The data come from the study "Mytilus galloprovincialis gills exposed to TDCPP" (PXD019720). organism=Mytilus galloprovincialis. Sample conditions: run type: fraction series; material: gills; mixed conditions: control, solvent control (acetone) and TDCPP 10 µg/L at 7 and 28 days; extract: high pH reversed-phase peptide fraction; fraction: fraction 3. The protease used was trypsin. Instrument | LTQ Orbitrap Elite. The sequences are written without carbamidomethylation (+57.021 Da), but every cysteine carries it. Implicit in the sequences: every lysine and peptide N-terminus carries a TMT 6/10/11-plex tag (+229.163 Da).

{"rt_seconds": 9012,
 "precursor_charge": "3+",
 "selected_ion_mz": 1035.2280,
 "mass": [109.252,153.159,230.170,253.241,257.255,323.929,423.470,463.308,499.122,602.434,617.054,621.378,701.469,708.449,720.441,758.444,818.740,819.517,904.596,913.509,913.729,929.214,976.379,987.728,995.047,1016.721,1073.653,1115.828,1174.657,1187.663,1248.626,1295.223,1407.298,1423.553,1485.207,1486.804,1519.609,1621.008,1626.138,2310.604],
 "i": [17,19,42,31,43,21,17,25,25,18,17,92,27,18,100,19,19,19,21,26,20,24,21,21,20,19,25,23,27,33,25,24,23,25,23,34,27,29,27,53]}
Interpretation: KNELEDGIEVLDDQNNVVGTSK
Certainty: fairly high
Runners-up: nothing close
Mods: only the fixed ones; Chemical formula: C124[13C]12H226N31[15N]3O47; Mass error: -1.0 ppm; Explained intensity: 33%; Cleavages seen: 7 of 21; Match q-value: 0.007; Neutral mass: 3102.662 Da; Order not fixed by the main ion series: K1-N2, E3-D6, G7-E9, V10-N16, G19-T20, S21-K22
Marked peaks: 463.308 [y2], 621.378 [y4], 720.441 [y5], 819.517 [y6], 701.469 [b2], 1187.663 [b6], 1486.804 [b9], 230.170 [whole tag]